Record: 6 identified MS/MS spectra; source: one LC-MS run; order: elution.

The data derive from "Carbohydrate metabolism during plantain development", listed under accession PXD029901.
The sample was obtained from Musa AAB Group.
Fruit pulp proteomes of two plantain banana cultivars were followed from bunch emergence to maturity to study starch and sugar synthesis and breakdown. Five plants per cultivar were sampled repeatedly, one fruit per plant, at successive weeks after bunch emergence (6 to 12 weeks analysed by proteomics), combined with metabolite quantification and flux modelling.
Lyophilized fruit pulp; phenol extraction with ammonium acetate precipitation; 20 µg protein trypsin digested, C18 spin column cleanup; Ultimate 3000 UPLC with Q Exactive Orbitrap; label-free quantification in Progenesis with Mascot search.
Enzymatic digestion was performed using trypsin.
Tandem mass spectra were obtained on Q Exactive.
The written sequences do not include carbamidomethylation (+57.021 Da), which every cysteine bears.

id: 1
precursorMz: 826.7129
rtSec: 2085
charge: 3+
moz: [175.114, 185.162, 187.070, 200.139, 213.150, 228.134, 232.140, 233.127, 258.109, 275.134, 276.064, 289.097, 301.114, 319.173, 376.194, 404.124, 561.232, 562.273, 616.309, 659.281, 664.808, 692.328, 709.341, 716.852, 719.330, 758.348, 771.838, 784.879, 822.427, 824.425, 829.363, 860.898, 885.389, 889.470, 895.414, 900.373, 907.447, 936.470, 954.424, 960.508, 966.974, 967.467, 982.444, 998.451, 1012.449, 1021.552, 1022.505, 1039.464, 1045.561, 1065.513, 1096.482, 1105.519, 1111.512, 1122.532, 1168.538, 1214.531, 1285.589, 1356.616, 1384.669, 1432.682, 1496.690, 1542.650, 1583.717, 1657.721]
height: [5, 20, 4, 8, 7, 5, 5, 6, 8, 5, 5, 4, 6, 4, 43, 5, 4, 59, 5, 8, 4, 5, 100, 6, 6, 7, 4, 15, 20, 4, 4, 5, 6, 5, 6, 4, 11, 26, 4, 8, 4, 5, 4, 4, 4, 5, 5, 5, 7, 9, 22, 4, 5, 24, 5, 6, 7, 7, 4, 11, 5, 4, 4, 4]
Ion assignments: 187.07 = int AD; 200.14 = int NI-CO; 228.13 = int NI; 232.14 = y2; 258.11 = b3; 276.06 = int DC; 289.10 = int CQ; 301.11 = int GEN; 319.17 = y3; 376.19 = y4; 404.12 = int DCQ; 561.23 = int PYGEN; 562.27 = y5; 659.28 = b6; 709.34 = y6; 758.35 = b7; 771.84 = b15 2+; 822.43 = y7; 860.90 = y16 2+; 885.39 = b17 2+; 895.41 = b8; 936.47 = y8; 966.97 = y18 2+; 982.44 = b9; 1039.46 = b10; 1065.51 = y9; 1096.48 = b11; 1105.52 = y10-NH3; 1122.53 = y10; 1168.54 = y21 2+; 1285.59 = y11; 1356.62 = b13; 1496.69 = y14; 1542.65 = b15; 1583.72 = y15
Rank 1: AADCQLVHSGGPYGENIFWGSGR
ID confidence: 0.99
Chemical formula: C108H156N32O34S; Matched intensity: 71%

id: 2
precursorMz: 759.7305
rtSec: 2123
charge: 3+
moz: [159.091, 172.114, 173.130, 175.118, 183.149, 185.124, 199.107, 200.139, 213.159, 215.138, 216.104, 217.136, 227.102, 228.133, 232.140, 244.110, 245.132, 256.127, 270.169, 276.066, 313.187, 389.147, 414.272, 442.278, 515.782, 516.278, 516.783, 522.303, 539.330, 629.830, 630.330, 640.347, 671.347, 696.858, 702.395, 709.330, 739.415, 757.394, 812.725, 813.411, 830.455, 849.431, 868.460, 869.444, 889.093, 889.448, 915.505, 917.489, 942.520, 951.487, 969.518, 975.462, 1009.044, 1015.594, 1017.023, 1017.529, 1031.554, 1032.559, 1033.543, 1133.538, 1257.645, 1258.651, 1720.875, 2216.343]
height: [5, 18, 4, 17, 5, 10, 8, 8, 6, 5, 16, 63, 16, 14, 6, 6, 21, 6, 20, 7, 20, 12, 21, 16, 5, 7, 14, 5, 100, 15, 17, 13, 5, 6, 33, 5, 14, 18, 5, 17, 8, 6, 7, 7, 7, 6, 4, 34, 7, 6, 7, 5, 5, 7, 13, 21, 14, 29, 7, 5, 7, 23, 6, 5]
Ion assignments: 175.12 = y1; 217.14 = a2; 232.14 = y2; 245.13 = b2; 270.17 = y5 2+; 313.19 = int PSK; 442.28 = y4; 522.30 = y5-NH3; 539.33 = y5; 640.35 = int PSKPMV; 702.40 = y6; 830.46 = y7; 917.49 = y8; 1017.02 = y18 2+; 1017.53 = y18 2+ isotope; 1720.88 = y15
Rank 1: MIPSKPMVVETFSQYPPLGR
ID confidence: 0.90
Chemical formula: C104H165N25O28S2; Matched intensity: 46%

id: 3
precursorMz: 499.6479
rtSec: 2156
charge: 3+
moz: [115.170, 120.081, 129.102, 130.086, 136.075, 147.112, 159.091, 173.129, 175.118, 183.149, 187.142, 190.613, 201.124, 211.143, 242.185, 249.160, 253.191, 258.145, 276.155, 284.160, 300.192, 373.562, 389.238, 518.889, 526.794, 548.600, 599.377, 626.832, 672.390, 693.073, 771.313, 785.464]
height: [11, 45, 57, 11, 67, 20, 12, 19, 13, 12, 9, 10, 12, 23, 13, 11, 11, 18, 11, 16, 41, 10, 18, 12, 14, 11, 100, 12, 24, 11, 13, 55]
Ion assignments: 129.10 = y1-H2O; 130.09 = y1-NH3; 147.11 = y1; 173.13 = a2; 183.15 = int IP-CO; 201.12 = b2; 211.14 = int IP; 242.19 = int IK; 258.15 = y2-H2O; 276.16 = y2; 284.16 = b3-H2O; 300.19 = y5 2+; 389.24 = y3; 599.38 = y5; 672.39 = b6; 785.46 = b7
Rank 1: ISTIKEIIPLLEK
ID confidence: 0.99
Chemical formula: C70H125N15O20; Matched intensity: 62%

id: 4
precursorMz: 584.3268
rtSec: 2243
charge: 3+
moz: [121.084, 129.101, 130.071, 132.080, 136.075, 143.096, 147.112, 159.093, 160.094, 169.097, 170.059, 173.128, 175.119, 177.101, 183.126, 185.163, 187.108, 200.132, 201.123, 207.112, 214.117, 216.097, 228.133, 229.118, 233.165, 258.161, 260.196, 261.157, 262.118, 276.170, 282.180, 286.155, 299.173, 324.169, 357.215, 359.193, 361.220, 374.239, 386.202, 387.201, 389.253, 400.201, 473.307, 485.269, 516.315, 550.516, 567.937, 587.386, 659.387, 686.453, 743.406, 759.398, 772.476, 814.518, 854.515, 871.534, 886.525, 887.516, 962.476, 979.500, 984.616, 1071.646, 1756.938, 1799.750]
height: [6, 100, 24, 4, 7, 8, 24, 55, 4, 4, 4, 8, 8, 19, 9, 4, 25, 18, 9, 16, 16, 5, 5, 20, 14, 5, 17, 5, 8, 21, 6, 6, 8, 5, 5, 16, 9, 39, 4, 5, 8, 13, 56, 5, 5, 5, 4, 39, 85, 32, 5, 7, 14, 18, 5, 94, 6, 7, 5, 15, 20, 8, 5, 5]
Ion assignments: 129.10 = y1-H2O; 147.11 = y1; 159.09 = immonium W; 160.09 = immonium W isotope; 258.16 = b2-H2O; 260.20 = y2; 276.17 = b2; 357.22 = y3-NH3; 374.24 = y3; 389.25 = b3; 473.31 = y4; 659.39 = y5; 772.48 = y6; 962.48 = b8-NH3; 979.50 = b8
Rank 1: FKIFNTNNLWVNLK
ID confidence: 0.99
Chemical formula: C84H127N21O20; Matched intensity: 43%

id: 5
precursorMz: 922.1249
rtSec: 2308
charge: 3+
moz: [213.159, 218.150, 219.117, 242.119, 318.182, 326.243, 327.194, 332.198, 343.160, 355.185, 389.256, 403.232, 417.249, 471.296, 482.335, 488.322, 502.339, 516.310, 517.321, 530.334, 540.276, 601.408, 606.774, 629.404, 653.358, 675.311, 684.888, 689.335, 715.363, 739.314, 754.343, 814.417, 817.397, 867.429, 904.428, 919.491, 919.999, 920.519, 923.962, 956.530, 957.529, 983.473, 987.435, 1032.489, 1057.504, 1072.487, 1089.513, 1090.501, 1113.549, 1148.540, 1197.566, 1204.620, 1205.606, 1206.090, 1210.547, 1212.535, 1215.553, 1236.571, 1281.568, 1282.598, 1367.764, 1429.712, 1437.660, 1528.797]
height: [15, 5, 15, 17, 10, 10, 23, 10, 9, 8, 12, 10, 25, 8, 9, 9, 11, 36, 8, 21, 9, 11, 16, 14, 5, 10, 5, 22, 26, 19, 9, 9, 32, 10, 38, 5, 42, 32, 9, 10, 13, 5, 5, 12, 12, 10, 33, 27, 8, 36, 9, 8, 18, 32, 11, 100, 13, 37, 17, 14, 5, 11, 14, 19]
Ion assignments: 218.15 = y2; 540.28 = b6; 653.36 = b7; 689.34 = y6; 715.36 = b13 2+; 817.40 = y8; 904.43 = y9; 956.53 = b9; 1032.49 = y10; 1072.49 = y11-NH3; 1089.51 = y11; 1205.61 = y22 2+; 1236.57 = y12; 1429.71 = b13; 1528.80 = b14
Rank 1: SGPIGQIFRPDNFVFGQSGAGNNWAK
ID confidence: 0.90
Chemical formula: C125H182N36O36; Matched intensity: 27%

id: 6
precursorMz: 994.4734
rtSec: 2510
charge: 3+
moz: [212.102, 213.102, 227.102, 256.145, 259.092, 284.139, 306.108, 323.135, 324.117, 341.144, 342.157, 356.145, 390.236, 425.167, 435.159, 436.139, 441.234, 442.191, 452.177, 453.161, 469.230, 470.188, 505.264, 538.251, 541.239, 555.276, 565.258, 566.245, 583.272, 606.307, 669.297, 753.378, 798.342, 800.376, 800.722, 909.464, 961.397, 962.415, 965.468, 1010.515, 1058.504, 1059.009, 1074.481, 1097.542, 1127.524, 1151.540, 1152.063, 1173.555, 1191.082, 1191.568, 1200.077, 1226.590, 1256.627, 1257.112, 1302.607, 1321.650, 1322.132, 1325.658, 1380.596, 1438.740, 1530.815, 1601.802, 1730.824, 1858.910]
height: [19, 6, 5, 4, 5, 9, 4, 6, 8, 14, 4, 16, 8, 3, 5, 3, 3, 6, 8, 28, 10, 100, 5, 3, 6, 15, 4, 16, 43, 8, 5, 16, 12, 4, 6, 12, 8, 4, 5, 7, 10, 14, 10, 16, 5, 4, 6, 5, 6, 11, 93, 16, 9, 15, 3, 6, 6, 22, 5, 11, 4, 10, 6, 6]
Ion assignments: 212.10 = b2; 227.10 = int PE; 256.15 = int PW-CO; 259.09 = int EE; 284.14 = int PW; 323.14 = b3-H2O; 324.12 = b3-NH3; 341.14 = b3; 356.15 = int PEE; 390.24 = y3; 442.19 = a4; 452.18 = b4-H2O; 453.16 = b4-NH3; 469.23 = int PEEI; 470.19 = b4; 505.26 = y4; 541.24 = int PWGEA; 555.28 = a5; 565.26 = b5-H2O; 566.25 = b5-NH3; 583.27 = b5; 606.31 = y5; 753.38 = y6; 909.46 = y8; 965.47 = y18 2+; 1010.52 = y9; 1058.50 = y20 2+; 1059.01 = y20 2+ isotope; 1097.54 = y10; 1151.54 = y21 2+; 1191.08 = y22-H2O 2+; 1191.57 = y22-NH3 2+; 1200.08 = y22 2+; 1226.59 = y11; 1256.63 = y23 2+; 1325.66 = y12; 1380.60 = b13; 1438.74 = y13; 1601.80 = y14; 1730.82 = y15; 1858.91 = y17
Rank 1: NPEEIPWGEAGAEYIVESTGVFTDKDK
ID confidence: 0.99
Chemical formula: C133H197N31O47; Matched intensity: 83%